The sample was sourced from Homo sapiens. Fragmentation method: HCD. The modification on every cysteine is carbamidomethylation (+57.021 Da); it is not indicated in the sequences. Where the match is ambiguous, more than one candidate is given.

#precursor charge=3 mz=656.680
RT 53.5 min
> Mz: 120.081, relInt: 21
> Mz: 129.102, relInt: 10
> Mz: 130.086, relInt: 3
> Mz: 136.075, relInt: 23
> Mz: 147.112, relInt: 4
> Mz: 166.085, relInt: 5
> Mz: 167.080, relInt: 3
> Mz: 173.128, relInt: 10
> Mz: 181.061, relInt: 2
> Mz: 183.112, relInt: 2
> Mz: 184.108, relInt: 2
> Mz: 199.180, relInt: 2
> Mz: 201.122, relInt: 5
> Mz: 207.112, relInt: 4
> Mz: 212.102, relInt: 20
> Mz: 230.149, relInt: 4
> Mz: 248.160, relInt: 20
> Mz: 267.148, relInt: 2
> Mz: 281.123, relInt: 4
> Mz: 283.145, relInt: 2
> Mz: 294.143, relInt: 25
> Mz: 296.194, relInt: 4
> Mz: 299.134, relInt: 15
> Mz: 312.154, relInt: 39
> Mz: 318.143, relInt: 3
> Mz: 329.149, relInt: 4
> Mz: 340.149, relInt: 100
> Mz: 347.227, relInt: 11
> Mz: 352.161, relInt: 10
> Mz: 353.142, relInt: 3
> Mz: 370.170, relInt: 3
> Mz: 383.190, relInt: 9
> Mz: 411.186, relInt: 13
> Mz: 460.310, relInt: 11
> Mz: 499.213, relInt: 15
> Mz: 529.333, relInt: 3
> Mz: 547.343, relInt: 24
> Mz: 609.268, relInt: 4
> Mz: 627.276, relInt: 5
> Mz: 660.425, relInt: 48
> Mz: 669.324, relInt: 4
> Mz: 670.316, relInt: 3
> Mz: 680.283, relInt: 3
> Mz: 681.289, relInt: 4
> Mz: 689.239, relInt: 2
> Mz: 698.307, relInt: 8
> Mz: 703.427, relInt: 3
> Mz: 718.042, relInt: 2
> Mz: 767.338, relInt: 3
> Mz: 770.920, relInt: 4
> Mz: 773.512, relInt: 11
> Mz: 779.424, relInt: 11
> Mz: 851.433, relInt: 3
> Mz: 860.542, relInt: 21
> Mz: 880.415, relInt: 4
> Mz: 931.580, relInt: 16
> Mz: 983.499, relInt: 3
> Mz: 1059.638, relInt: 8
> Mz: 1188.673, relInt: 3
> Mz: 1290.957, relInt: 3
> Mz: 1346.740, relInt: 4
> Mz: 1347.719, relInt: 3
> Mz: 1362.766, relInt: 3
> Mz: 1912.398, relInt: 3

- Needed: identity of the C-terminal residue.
  Lysine, symbol K.

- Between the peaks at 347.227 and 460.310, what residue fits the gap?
  The gap equals 113.083 and corresponds to leucine or isoleucine (L/I), which has a residue mass of 113.084.

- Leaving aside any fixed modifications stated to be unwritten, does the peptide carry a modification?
  Yes, specifically cyclisation to pyroglutamate on the N-terminus.

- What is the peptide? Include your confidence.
  [Gln->pyro-Glu]-QDLAPNSAEQASILSLVTK
Assignment confidence: confident, 99%

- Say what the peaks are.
  m/z 340.149: b3
m/z 660.425: y6
m/z 312.154: a3
m/z 547.343: y5
m/z 860.542: y8
m/z 248.160: y2
m/z 212.102: PN internal
m/z 931.580: y9
m/z 299.134: PNS internal
m/z 499.213: PNSAE internal
m/z 411.186: b4
m/z 773.512: y7
m/z 347.227: y3
m/z 460.310: y4
m/z 779.424: y15++
m/z 173.128: SI-CO internal
m/z 129.102: y1-H2O
m/z 383.190: a4
m/z 1059.638: y10
m/z 201.122: SI internal
m/z 770.920: y15-NH3++
m/z 1346.740: y13
m/z 281.123: PNS-H2O internal
m/z 230.149: y2-H2O
m/z 147.112: y1
m/z 1188.673: y11
m/z 370.170: APNS internal
m/z 130.086: y1-NH3
m/z 529.333: y5-H2O
m/z 184.108: PN-CO internal
m/z 183.112: SI-H2O internal

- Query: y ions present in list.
  y1, y2, y3, y4, y5, y6, y7, y8, y9, y10, y11, y13 and y15.

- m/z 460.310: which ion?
  m/z 460.310: y4, the last 4 residues (LVTK), charge 1+.